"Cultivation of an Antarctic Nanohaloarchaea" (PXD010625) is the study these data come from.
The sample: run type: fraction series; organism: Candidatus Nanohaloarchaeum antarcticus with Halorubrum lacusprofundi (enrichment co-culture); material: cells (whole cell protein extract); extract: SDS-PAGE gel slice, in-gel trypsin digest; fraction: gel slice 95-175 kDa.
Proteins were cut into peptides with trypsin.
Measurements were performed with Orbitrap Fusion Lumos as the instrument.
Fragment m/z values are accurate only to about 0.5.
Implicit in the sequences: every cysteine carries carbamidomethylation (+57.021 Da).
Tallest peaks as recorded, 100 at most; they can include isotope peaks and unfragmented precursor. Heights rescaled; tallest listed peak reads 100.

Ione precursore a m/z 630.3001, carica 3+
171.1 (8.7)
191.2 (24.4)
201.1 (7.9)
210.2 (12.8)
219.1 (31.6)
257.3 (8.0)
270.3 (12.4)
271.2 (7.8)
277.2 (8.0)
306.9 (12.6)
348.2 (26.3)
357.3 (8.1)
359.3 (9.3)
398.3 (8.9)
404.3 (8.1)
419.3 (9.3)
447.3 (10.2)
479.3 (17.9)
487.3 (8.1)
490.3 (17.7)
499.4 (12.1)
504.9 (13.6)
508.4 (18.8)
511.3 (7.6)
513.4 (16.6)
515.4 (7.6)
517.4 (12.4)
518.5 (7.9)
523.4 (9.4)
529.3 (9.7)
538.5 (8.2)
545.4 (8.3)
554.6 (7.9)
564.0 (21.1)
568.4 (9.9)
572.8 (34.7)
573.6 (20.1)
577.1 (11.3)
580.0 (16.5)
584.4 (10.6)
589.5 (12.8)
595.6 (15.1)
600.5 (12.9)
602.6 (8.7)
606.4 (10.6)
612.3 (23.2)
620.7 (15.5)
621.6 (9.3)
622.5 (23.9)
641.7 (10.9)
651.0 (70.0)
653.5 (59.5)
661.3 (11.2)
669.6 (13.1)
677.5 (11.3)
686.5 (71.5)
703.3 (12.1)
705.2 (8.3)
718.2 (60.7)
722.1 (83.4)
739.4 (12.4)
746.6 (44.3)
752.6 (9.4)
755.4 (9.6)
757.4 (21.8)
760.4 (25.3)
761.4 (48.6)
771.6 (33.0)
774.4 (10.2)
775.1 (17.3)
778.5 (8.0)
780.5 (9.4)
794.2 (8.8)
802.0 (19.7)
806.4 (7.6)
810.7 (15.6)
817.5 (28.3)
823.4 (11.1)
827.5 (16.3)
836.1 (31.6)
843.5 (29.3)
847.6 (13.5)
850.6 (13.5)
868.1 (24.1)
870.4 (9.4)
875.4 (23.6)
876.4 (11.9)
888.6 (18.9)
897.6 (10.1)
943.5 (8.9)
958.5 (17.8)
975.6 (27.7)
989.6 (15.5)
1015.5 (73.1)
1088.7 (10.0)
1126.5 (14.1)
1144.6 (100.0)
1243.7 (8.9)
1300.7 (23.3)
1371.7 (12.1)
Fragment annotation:
y3+ 359.3
y4+ 490.3
y7+ 843.5
y8+ 958.5
y9+ 1015.5
y9++ 508.4
y10+ 1144.6
y10++ 572.8
y11+ 1243.7
y11++ 622.5
y12+ 1300.7
y12++ 651.0
y13+ 1371.7
y13++ 686.5
y14++ 722.1
y15++ 771.6
y16++ 836.1
b2+ 219.1
b3+ 348.2
b4+ 447.3
y6-NH3+ 739.4
b2-H2O+ 201.1
a2+ 191.2
a4+ 419.3
Shortlist:
1. AFEVAAGVEGDSEHMIAR: secure
Elemental formula: C80H125N23O28S
Calculated mass: 1887.8785 Da
Backbone bonds with an ion: 12 of 17
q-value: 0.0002
Measured neutral mass: 1887.878 Da